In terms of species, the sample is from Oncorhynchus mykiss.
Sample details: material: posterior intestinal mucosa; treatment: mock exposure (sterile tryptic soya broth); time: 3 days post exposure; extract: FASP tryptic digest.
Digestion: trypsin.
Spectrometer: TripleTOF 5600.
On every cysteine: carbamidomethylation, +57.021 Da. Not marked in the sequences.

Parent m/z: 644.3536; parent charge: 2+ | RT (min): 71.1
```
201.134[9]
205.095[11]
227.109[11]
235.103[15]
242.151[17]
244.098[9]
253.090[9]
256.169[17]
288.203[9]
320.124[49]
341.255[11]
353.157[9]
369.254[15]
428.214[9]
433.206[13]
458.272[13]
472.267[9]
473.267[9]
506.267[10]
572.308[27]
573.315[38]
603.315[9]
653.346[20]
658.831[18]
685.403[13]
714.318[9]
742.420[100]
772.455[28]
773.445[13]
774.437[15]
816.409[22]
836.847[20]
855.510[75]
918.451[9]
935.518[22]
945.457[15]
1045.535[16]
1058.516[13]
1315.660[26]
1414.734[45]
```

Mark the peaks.
y4 458.27
y5 +N 572.31
y6 +I 685.40
y7 +G 742.42
y8 +L 855.51
b2 +GF 205.10
b3 +D 320.12
b4 +I 433.21
b6 +LG 603.32

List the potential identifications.
GFDILGINPVSR
Conf.: 0.99
Could also be: -

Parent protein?
Arginine--tRNA ligase, cytoplasmic (LOC110537516, A0A8C7W1I4), residues 662 to 673; number of other genes with the same peptide: 4.